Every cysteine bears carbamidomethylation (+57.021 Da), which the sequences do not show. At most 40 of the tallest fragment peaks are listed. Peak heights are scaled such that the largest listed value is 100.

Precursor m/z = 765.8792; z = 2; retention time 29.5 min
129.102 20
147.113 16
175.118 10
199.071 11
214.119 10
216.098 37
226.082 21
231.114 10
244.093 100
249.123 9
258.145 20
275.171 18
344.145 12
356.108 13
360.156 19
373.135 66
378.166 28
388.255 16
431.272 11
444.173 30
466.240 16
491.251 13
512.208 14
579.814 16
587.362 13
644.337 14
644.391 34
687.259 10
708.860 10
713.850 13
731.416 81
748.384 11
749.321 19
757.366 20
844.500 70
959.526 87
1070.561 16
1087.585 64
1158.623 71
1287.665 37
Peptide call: NEEAQDLSGGVQRK
Probability correct: 0.98
Matched intensity: 77%; Bonds covered: 10 of 13; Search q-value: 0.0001; Protein match: Retinal-specific phospholipid-transporting ATPase ABCA4 (ABCA4, F1MWM0); Species: Bos taurus; Order taken from the database: S8-G9, G10-V11, Q12-R13
Assigned peaks:
129.102 20 y1-H2O
147.113 16 y1
175.118 10 ?
199.071 11 ?
214.119 10 int(GGV)
216.098 37 a2
226.082 21 b2-H2O
231.114 10 ?
244.093 100 b2
249.123 9 ?
258.145 20 int(LSG)
275.171 18 ?
344.145 12 ?
356.108 13 b3-NH3
360.156 19 ?
373.135 66 b3
378.166 28 ?
388.255 16 ?
431.272 11 y3
444.173 30 b4
466.240 16 ?
491.251 13 ?
512.208 14 ?
579.814 16 y11++
587.362 13 y5
644.337 14 y12++
644.391 34 ?
687.259 10 b6
708.860 10 y13++
713.850 13 ?
731.416 81 y7
748.384 11 ?
749.321 19 ?
757.366 20 parent-NH3++
844.500 70 y8
959.526 87 y9
1070.561 16 y10-NH3
1087.585 64 y10
1158.623 71 y11
1287.665 37 y12

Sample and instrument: Source organism: Bos taurus. Rod outer segments in LiP buffer, calmodulin titration, 5 min proteinase K or water, boiled, deoxycholate, TCEP/iodoacetamide, trypsin/Lys-C, C18 cleanup; Easy-nLC 1200 C18 120 min gradient, Orbitrap Exploris 480, 41-window DIA; pooled DDA for library. Conditions of this sample: material: rod outer segment membranes. Digestion was done with trypsin. MS instrument: Orbitrap Exploris 480 | fragmentation: HCD.